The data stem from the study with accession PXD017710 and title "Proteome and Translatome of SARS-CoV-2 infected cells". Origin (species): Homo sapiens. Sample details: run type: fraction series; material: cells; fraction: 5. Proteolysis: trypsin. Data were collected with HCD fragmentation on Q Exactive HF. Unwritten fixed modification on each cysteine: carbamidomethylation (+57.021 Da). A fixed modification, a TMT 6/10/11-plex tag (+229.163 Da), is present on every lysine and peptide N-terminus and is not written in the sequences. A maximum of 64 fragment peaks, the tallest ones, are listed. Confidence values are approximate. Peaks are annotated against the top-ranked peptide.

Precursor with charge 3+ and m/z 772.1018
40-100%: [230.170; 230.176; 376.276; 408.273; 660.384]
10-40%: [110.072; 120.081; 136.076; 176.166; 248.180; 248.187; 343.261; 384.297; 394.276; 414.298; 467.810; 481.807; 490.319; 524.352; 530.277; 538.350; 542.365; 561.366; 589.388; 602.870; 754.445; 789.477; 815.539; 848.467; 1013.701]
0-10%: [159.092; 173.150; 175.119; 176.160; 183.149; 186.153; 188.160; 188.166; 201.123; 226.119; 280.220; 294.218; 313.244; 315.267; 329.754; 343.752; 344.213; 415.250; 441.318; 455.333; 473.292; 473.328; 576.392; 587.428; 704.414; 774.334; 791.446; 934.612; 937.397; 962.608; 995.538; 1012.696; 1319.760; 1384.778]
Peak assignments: y1 +K at 376.276, y2 +N at 490.319, y3 +V at 589.388, y4 +D at 704.414, y5 +S at 791.446, y6 +G at 848.467, y7 +F at 995.538, b1 +K at 587.428, b1++ at 294.218, b2++ +V at 343.752, b3 +E at 815.539, b3++ at 408.273, b4 +F at 962.608, b4++ at 481.807, b5++ +L at 538.350, b6++ +E at 602.870, b7 +D at 1319.760, b7++ at 660.384, y2-NH3 at 473.292, a4 at 934.612, immonium F at 120.081, cleaved tag at 230.170
ID: KVEFLEDFGSDVNK
Certainty: almost certain, 99%
Modifications: only the fixed ones | Theoretical neutral mass: 2313.2825 Da | Error: +0.5 ppm | Protein match: Pre-mRNA-processing factor 39 (PRPF39, Q86UA1) | Taxon: Homo sapiens